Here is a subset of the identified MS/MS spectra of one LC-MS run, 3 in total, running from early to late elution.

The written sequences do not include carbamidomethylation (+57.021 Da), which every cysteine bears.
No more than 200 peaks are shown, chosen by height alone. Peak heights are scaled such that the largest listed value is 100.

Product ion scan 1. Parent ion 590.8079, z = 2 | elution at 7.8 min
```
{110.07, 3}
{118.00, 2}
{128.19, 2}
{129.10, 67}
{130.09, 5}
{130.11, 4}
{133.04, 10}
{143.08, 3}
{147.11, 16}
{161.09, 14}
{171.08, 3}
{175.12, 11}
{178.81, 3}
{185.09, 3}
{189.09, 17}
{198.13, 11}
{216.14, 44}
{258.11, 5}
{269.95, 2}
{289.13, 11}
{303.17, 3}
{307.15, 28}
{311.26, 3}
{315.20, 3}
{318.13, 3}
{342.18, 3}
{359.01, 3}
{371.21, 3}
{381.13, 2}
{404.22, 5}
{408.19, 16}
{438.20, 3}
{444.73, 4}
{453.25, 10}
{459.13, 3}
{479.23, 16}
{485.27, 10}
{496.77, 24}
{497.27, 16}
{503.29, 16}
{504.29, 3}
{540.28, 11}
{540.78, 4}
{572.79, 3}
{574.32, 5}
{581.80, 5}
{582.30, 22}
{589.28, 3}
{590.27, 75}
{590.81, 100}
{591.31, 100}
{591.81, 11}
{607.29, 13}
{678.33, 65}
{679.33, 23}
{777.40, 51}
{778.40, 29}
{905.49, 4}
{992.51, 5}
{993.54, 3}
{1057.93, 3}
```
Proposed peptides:
1. TSSKVAQATCK 99%
Modified residues: only the fixed ones
Chemical formula: C47H85N15O18S
Calculated mass: 1179.5918 Da
Precursor error: +8.0 ppm
Cleavages seen: 10 of 10
Identified fragments: y1+ 147.11, y2+ 307.15, y3+ 408.19, y4+ 479.23, y5+ 607.29, y6+ 678.33, y7+ 777.40, y8+ 905.49, y8++ 453.25, y9+ 992.51, y9++ 496.77, y10++ 540.28, b2+ 189.09, b4+ 404.22, b5+ 503.29, b6+ 574.32, y1-H2O+ 129.10, y1-NH3+ 130.09, y2-H2O+ 289.13, y8-NH3++ 444.73, b2-H2O+ 171.08, b3-H2O+ 258.11, b5-H2O+ 485.27, a2+ 161.09, parent-H2O++ 581.80, parent++ 590.81, internal-SK-H2O 198.13, internal-SK 216.14, internal-SSK 303.17, internal-SKV 315.20, immonium C(cam) 133.04, y1-H2O+ isotope 130.11, y9++ isotope 497.27, b5+ isotope 504.29, y10++ isotope 540.78, parent++ isotope 591.31, parent++ 2nd isotope 591.81, y6+ isotope 679.33, y7+ isotope 778.40

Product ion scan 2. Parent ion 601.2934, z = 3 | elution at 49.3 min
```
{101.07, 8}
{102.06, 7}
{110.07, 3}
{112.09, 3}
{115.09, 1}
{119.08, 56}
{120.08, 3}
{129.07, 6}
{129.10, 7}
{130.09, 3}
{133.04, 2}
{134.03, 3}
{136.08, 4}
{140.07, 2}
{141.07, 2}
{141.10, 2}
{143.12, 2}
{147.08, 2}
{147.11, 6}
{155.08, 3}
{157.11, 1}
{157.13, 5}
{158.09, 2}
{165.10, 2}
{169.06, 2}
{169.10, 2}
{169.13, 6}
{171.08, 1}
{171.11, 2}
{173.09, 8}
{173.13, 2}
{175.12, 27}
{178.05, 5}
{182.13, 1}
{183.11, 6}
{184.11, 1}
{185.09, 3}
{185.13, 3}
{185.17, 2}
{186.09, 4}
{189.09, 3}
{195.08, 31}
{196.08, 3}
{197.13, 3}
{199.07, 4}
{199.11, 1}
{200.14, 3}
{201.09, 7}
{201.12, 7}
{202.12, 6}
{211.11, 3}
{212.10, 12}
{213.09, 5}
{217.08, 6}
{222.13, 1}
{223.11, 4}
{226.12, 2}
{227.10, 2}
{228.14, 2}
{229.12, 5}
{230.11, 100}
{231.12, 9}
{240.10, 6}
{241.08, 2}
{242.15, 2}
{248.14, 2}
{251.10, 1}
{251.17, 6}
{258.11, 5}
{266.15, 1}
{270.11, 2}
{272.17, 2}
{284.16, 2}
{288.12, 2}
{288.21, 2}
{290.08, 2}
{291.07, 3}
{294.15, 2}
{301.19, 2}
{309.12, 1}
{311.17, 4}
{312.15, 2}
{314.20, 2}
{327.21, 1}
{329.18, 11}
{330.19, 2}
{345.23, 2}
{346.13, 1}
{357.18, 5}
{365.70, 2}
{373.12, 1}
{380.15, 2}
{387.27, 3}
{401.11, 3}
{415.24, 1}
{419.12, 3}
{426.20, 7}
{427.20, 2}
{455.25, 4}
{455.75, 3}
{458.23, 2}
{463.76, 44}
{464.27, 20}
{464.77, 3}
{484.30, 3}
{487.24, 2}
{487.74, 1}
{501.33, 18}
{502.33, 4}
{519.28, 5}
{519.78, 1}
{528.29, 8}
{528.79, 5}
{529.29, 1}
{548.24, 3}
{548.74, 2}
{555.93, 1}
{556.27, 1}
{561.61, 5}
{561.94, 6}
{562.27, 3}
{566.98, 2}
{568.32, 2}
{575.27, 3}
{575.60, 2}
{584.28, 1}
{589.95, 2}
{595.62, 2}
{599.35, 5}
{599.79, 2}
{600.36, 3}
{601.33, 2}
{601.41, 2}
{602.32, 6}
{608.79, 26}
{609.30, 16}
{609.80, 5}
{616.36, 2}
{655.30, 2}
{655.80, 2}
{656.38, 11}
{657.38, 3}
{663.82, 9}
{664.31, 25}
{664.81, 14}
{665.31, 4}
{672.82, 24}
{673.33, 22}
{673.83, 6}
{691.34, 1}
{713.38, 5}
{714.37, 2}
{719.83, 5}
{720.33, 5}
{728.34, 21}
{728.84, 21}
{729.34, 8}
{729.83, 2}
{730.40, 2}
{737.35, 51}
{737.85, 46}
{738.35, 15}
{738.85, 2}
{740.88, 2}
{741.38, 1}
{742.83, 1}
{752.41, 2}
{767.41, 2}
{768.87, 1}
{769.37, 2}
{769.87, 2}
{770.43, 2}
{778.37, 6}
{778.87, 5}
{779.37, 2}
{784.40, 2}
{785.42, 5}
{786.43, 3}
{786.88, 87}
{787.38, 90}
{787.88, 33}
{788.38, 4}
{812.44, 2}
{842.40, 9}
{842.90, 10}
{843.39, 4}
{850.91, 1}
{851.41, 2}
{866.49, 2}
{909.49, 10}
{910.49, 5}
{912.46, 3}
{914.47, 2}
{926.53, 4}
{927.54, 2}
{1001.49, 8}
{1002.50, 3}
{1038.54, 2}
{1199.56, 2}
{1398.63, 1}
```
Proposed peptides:
1. TQVEQ[Deamidated]CEPVNDAVRR 99%
Modified residues: deamidation on Q5
Chemical formula: C72H120N24O28S
Calculated mass: 1800.8425 Da
Precursor error: +8.8 ppm
Cleavages seen: 11 of 14
Identified fragments: y1+ 175.12, y4+ 501.33, y4++ 251.17, y5+ 616.36, y6+ 730.40, y6++ 365.70, y7++ 415.24, y8+ 926.53, y8++ 463.76, y9++ 528.29, y11++ 672.82, y12++ 737.35, y13++ 786.88, y14++ 850.91, b2+ 230.11, b3+ 329.18, b4+ 458.23, y1-H2O+ 157.11, y1-NH3+ 158.09, y2-NH3+ 314.20, y4-NH3+ 484.30, y6-NH3+ 713.38, y7-NH3+ 812.44, y8-NH3+ 909.49, y8-NH3++ 455.25, y9-NH3+ 1038.54, y9-H2O++ 519.28, y11-H2O++ 663.82, y11-NH3++ 664.31, y12-H2O++ 728.34, y13-NH3++ 778.37, y14-NH3++ 842.40, b2-H2O+ 212.10, b2-NH3+ 213.09, b3-H2O+ 311.17, a2+ 202.12, a3+ 301.19, internal-AV-CO 143.12, internal-PV-CO 169.13, internal-AV 171.11, internal-PV 197.13, internal-EP-CO 199.11, internal-QV-CO 200.14, internal-VE-CO 201.12, internal-VE-H2O 211.11, internal-EP 227.10, internal-QV 228.14, internal-VE 229.12, internal-Q[Deamidated]C 290.08, internal-AVR 327.21, internal-QVE 357.18, internal-EQ[Deamidated]C-H2O 401.11, internal-EQ[Deamidated]C 419.12, internal-PVND 426.20, immonium Q 101.07, immonium E 102.06, immonium R-NH3 112.09, immonium C(cam) 133.04, b2+ isotope 231.12, b3+ isotope 330.19, internal-PVND isotope 427.20, y8-NH3++ isotope 455.75, y8++ isotope 464.27, y8++ 2nd isotope 464.77, y4+ isotope 502.33, y9-H2O++ isotope 519.78, y9++ isotope 528.79, y9++ 2nd isotope 529.29, y11-NH3++ isotope 664.81, y11-NH3++ 2nd isotope 665.31, y11++ isotope 673.33, y11++ 2nd isotope 673.83, y6-NH3+ isotope 714.37, y12-H2O++ isotope 728.84, y12-H2O++ 2nd isotope 729.34, y12++ isotope 737.85, y12++ 2nd isotope 738.35, y12++ 3rd isotope 738.85, y13-NH3++ isotope 778.87, y13-NH3++ 2nd isotope 779.37, y13++ isotope 787.38, y13++ 2nd isotope 787.88, y13++ 3rd isotope 788.38, y14-NH3++ isotope 842.90, y14-NH3++ 2nd isotope 843.39, y14++ isotope 851.41, y8-NH3+ isotope 910.49, y8+ isotope 927.54

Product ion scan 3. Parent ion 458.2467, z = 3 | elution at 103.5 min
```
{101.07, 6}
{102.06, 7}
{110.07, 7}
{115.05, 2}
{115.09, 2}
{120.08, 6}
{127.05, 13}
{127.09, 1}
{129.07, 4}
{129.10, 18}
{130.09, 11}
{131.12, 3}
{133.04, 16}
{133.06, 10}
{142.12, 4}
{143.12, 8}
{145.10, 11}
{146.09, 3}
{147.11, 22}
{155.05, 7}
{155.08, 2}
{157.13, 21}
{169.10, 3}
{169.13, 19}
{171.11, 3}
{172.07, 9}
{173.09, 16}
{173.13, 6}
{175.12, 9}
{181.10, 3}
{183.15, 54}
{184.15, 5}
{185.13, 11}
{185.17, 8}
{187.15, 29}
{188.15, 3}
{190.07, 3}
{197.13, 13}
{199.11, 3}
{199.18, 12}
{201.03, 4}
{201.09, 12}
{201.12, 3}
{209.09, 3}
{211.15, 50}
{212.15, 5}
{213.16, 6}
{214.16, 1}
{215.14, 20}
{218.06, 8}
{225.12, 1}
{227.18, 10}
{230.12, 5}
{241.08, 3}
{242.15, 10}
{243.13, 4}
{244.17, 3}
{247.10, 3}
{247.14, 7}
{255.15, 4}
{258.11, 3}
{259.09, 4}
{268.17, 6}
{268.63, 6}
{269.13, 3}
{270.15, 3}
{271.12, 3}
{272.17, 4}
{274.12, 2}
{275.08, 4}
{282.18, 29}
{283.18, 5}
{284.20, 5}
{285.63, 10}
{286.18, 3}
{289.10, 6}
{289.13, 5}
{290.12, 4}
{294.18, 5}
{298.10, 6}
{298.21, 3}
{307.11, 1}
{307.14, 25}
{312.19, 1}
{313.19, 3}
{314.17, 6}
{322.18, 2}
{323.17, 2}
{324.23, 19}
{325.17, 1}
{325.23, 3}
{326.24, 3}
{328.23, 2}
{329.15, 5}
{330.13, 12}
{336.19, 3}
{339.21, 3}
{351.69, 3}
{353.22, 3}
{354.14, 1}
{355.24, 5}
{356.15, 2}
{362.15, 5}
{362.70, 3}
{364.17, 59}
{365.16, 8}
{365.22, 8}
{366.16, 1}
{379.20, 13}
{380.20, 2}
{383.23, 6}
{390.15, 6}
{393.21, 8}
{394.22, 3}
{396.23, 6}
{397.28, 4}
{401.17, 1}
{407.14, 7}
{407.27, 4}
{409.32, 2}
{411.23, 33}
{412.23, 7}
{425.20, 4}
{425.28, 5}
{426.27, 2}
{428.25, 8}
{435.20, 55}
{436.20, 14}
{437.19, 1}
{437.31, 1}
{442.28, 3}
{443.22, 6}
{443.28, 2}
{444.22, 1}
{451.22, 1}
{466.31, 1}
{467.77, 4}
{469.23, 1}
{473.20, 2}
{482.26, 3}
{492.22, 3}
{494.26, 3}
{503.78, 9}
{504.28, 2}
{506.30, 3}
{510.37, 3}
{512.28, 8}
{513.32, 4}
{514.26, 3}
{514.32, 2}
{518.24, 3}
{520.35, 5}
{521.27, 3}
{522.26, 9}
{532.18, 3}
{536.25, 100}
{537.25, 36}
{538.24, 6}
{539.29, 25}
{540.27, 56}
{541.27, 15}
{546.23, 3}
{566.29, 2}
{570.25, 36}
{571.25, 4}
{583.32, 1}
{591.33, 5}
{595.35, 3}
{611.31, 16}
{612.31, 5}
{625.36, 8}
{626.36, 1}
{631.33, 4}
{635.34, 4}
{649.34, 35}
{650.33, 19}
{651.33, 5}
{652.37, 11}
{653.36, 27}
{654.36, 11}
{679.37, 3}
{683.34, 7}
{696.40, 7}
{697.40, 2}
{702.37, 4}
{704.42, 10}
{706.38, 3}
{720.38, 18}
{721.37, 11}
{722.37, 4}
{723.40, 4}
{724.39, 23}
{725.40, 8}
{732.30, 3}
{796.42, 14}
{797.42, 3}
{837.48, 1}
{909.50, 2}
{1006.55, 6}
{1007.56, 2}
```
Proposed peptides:
1. PLAEQ[Deamidated]IAITAGCK 99%
Modified residues: deamidation on Q5
Chemical formula: C59H101N15O20S
Calculated mass: 1371.7068 Da
Precursor error: +8.3 ppm
Cleavages seen: 11 of 12
Identified fragments: y1+ 147.11, y2+ 307.14, y3+ 364.17, y4+ 435.20, y5+ 536.25, y5++ 268.63, y6+ 649.34, y6++ 325.17, y7+ 720.38, b2+ 211.15, b3+ 282.18, b4+ 411.23, b5+ 540.27, b6+ 653.36, b7+ 724.39, b8+ 837.48, y1-H2O+ 129.10, y1-NH3+ 130.09, y2-H2O+ 289.13, y2-NH3+ 290.12, y5-H2O+ 518.24, y6-H2O+ 631.33, y7-H2O++ 351.69, b4-H2O+ 393.21, b5-H2O+ 522.26, b6-H2O+ 635.34, b7-H2O+ 706.38, a2+ 183.15, a4+ 383.23, a5+ 512.28, a6+ 625.36, a7+ 696.40, internal-AG-CO 101.07, internal-AG 129.07, internal-TA-CO 145.10, internal-TA-H2O 155.08, internal-LA-CO 157.13, internal-TA 173.09, internal-LA 185.13, internal-IT-CO 187.15, internal-GC-CO 190.07, internal-IT-H2O 197.13, internal-AE 201.09, internal-IT 215.14, internal-GC 218.06, internal-TAG 230.12, internal-EQ[Deamidated]-H2O 241.08, internal-Q[Deamidated]I 243.13, internal-EQ[Deamidated] 259.09, internal-AIT-H2O 268.17, internal-AIT 286.18, internal-AGC 289.10, internal-IAI 298.21, internal-LAE 314.17, internal-AEQ[Deamidated] 330.13, internal-TAGC 390.15, internal-LAEQ[Deamidated] 443.22, immonium E 102.06, immonium C(cam) 133.04, a2+ isotope 184.15, internal-IT-CO isotope 188.15, b2+ isotope 212.15, b3+ isotope 283.18, b4-H2O+ isotope 394.22, b4+ isotope 412.23, internal-LAEQ[Deamidated] isotope 444.22, b5+ isotope 541.27, a6+ isotope 626.36, b6+ isotope 654.36, a7+ isotope 697.40, b7+ isotope 725.40

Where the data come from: The material is from Homo sapiens. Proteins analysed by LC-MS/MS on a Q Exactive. The sample: method: Q Exactive, LC-MS/MS. Peptides were generated by digestion with trypsin. Ion dissociation was performed by HCD.